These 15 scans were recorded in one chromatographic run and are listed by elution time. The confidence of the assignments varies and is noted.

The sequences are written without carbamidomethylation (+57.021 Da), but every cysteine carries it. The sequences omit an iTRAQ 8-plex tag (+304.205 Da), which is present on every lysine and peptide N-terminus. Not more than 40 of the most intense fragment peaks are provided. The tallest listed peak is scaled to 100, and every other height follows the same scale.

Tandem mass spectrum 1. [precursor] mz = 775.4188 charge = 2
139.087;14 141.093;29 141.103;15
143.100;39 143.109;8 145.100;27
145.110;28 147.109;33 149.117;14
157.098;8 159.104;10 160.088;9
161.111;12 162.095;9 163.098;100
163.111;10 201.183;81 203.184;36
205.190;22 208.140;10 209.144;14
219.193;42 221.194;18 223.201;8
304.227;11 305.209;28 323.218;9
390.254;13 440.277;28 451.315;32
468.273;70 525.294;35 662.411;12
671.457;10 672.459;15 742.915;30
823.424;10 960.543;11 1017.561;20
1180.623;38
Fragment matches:
y1: 451.315
b1: 468.273
b2: 525.294
b5: 823.424
y3-64: 662.411
y6-64: 960.543
y7-64: 1017.561
a1: 440.277
parent-64^2: 742.915
Ranking:
  YGPSNM[Oxidation]QK at M+1, probability 98%

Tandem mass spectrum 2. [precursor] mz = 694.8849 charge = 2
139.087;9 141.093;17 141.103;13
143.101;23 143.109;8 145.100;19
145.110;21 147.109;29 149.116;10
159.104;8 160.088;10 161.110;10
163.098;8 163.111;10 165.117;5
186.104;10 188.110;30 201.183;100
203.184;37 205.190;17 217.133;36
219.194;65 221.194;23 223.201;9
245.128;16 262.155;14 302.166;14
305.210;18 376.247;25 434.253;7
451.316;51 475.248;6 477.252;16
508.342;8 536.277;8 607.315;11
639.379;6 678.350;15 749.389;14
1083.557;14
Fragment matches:
y1: 451.316
y2: 508.342
y3: 639.379
b1: 376.247
b2: 536.277
b3: 607.315
b4: 678.350
b5: 749.389
intact tag: 305.210
Ranking:
  ACAAAMGK at M+1, probability 99%

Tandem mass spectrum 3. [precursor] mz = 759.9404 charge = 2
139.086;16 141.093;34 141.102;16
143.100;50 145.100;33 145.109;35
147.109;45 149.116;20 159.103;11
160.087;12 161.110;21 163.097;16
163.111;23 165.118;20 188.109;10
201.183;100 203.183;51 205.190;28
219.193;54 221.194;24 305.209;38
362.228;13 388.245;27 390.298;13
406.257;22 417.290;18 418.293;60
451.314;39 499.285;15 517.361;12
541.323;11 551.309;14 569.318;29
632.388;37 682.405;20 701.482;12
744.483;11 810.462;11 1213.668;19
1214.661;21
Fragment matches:
y1: 451.314
b1: 406.257
b2: 569.318
b3: 682.405
b4: 810.462
b2-18: 551.309
a2: 541.323
intact tag: 305.209
Ranking:
  TYIQEQK at M+1, probability 65%
  something else, probability 35%

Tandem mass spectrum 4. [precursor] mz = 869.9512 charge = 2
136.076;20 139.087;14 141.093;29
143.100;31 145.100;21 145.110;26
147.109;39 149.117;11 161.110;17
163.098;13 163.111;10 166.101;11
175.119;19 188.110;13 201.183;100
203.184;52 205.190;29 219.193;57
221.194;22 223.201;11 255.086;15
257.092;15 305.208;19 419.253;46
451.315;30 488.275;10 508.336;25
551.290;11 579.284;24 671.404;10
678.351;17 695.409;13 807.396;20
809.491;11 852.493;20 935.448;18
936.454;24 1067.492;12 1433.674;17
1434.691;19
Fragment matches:
y1: 451.315
y2: 508.336
y3: 671.404
b1: 419.253
b2: 579.284
b3: 678.351
b4: 807.396
b5: 935.448
a2: 551.290
imm(Y): 136.076
intact tag: 305.208
b5 isotope: 936.454
Ranking:
  NCVEQMYGK at M+2, probability 99%

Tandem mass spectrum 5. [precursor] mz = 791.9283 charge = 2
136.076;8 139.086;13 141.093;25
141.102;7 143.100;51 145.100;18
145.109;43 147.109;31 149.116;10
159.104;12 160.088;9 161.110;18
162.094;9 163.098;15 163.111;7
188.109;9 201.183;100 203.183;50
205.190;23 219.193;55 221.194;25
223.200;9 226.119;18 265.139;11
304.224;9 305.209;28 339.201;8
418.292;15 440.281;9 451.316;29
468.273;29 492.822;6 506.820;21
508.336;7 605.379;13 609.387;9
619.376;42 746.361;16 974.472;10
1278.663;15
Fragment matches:
y1: 451.316
y2: 508.336
y3: 609.387
b1: 468.273
b3: 746.361
b5: 974.472
a1: 440.281
imm(Y): 136.076
intact tag: 305.209
Ranking:
  YYDLDTGK, probability 75%
  something else, probability 25%

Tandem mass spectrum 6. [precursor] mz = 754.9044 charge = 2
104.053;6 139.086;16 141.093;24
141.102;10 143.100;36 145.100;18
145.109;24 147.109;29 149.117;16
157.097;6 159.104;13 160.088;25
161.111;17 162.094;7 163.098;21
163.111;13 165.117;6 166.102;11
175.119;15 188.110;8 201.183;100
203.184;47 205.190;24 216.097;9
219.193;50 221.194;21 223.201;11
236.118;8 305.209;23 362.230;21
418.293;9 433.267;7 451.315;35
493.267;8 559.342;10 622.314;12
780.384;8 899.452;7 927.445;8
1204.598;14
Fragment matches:
y1: 451.315
b1: 362.230
b2: 493.267
b3: 622.314
b5: 780.384
b6: 927.445
a6: 899.452
imm(M): 104.053
intact tag: 305.209
Ranking:
  GMQ[Deamidated]TGFMK, probability 85%
  something else, probability 15%

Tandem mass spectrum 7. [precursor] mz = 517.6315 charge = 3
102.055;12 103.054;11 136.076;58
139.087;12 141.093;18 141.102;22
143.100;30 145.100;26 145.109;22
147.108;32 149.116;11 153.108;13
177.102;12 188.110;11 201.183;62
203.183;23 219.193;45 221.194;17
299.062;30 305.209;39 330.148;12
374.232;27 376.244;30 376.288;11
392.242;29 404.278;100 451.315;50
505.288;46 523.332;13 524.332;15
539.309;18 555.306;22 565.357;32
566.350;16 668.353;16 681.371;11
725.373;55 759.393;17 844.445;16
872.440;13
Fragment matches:
y1: 451.315
y2: 565.357
b1: 376.244
b2: 505.288
b3: 668.353
b4: 725.373
b5: 872.440
a5: 844.445
imm(E): 102.055
imm(Y): 136.076
intact tag: 305.209
Ranking:
  AEYGFLNK at M+1, probability 98%

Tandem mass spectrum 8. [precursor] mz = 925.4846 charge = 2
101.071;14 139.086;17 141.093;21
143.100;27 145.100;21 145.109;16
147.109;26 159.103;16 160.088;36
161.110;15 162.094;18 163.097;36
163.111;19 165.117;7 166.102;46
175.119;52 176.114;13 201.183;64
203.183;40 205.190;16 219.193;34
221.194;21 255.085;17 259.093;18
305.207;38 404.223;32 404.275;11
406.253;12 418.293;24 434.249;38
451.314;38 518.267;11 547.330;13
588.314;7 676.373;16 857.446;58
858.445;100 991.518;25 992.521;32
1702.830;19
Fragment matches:
y1: 175.119
y4: 404.223
y5: 518.267
y8: 857.446
b1: 434.249
b2: 547.330
b3: 676.373
b6: 991.518
a1: 406.253
y8 isotope: 858.445
b6 isotope: 992.521
Ranking:
  EIELSDPLENTGAR at M+2, probability 99%

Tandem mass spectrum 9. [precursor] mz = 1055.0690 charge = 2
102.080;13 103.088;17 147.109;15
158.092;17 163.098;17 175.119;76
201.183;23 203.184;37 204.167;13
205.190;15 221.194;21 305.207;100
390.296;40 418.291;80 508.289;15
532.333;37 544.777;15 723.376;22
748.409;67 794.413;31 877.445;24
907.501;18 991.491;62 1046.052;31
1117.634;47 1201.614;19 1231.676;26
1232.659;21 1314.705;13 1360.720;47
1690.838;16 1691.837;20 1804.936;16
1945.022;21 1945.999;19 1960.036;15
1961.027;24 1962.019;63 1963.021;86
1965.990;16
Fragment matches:
y1: 175.119
y4: 508.289
y6: 723.376
y7: 794.413
y8: 907.501
y10: 1117.634
y11: 1231.676
y12: 1360.720
y15: 1690.838
b1: 418.291
b2: 532.333
b4: 748.409
b5: 877.445
b6: 991.491
b8: 1201.614
b9: 1314.705
y1-17: 158.092
a1: 390.296
parent-17^2: 1046.052
y15 isotope: 1691.837
Ranking:
  LNTDENPIIASQYGIR at M+1, probability 99%

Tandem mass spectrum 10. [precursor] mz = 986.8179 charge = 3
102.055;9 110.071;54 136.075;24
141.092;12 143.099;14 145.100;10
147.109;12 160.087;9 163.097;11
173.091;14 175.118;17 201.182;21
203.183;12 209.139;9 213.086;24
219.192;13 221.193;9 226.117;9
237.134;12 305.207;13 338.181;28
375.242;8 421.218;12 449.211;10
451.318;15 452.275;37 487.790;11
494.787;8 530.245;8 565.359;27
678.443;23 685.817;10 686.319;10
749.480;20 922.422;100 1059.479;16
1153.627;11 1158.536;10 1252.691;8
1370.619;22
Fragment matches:
y1: 175.118
y2: 338.181
y7: 922.422
y8: 1059.479
y8^2: 530.245
y9: 1158.536
y11: 1370.619
y11^2: 685.817
b1: 452.275
b2: 565.359
b3: 678.443
b4: 749.480
b8: 1153.627
b9: 1252.691
y3-18: 449.211
internal VH-28: 209.139
internal DP: 213.086
internal PQ: 226.117
internal VH: 237.134
imm(E): 102.055
imm(H): 110.071
imm(Y): 136.075
y11^2 isotope: 686.319
Ranking:
  FLLASTSEVYGDPDVHPQTEEYR at M+1, probability 99%

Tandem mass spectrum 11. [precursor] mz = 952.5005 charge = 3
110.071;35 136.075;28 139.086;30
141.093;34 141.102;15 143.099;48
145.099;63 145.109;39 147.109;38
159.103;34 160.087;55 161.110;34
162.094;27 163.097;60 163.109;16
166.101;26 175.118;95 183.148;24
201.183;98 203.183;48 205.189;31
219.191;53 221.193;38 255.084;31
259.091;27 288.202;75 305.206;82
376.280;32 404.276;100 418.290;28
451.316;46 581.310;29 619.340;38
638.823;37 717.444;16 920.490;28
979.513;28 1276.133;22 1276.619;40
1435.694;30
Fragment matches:
y1: 175.118
y2: 288.202
y5: 619.340
y10^2: 581.310
y11: 1276.619
y11^2: 638.823
b20-17^2: 1276.133
Ranking:
  STFVCPIIIEDDRTGLDTETIR, probability 60%
  something else, probability 40%

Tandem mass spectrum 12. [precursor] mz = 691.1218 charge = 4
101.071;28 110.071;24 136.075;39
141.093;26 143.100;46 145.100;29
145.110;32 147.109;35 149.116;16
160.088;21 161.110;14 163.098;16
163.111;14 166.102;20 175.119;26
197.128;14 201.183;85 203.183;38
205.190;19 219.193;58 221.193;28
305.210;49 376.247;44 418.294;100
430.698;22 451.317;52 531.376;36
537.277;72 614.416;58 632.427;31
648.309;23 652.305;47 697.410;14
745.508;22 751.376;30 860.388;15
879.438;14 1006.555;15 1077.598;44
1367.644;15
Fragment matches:
y1: 175.119
y4: 537.277
y5: 652.305
y6: 751.376
y7: 879.438
y11: 1367.644
b1: 418.294
b2: 531.376
b3: 632.427
b4: 745.508
b3-18: 614.416
internal PPTSHQ: 648.309
imm(Q): 101.071
imm(H): 110.071
imm(Y): 136.075
intact tag: 305.210
Ranking:
  ILTLPPTSHQPDYLQVN[Deamidated]SQFR at M+2, probability 80%
  something else, probability 20%

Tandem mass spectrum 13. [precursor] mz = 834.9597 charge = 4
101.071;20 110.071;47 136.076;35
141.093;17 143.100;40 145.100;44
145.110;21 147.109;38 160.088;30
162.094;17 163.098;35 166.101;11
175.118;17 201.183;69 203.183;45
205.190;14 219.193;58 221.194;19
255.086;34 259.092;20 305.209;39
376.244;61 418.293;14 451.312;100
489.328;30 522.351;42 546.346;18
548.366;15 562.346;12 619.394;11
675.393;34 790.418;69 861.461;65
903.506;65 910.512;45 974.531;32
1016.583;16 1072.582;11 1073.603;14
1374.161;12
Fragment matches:
y1: 451.312
y5: 910.512
b1: 376.244
b2: 489.328
b4: 675.393
b5: 790.418
b6: 903.506
b7: 1016.583
y2-17: 562.346
imm(Q): 101.071
imm(H): 110.071
intact tag: 305.209
Ranking:
  AIADDLIQSGQVLAVM[Oxidation]GHGIDPFSQK at M+2, probability 85%
  something else, probability 15%

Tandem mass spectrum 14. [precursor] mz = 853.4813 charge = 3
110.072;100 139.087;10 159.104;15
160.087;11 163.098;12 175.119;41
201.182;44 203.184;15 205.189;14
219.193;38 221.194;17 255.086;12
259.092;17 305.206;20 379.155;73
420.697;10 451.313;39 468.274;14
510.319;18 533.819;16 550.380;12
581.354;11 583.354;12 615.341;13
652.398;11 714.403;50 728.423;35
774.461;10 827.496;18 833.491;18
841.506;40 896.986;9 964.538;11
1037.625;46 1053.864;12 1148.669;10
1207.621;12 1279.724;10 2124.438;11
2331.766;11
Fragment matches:
y1: 175.119
y7: 827.496
y9: 1037.625
y10^2: 583.354
y11: 1279.724
b1: 468.274
b2: 615.341
b3: 728.423
b4: 841.506
y9-18^2: 510.319
y10-17: 1148.669
imm(H): 110.072
Ranking:
  YFLLPSHDNQPLPSLELLR at M+2, probability 98%

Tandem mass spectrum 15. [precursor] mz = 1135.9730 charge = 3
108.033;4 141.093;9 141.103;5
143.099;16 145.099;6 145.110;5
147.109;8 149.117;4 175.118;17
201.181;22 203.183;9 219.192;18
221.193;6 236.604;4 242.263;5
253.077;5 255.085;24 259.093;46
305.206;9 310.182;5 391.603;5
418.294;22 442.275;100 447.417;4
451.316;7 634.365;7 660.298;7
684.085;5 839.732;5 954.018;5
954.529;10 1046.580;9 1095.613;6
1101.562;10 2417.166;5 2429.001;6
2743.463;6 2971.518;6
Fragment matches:
y1: 175.118
y4: 442.275
y11: 1101.562
b1: 418.294
b3: 634.365
b7: 1046.580
b12^2: 954.018
b15^2: 1095.613
Ranking:
  ITDSPLDLEKADAIVLPGVGSFDPAVR at M+2, probability 90%

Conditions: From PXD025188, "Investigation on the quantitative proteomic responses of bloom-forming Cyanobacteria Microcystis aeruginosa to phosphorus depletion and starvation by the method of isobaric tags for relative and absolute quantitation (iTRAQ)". Organism: Microcystis aeruginosa. Experimental condition: strain: FACHB-905; material: cells; medium: BG-11 with varied phosphorus; time: 7 days; mixed conditions: phosphorus 5.4 mg/L (2 replicates), 0.054 mg/L (3 replicates), 0 mg/L (3 replicates); fraction: SCX fraction 8. The proteins had been digested by trypsin. Which instrument and fragmentation? Q Exactive HF and HCD.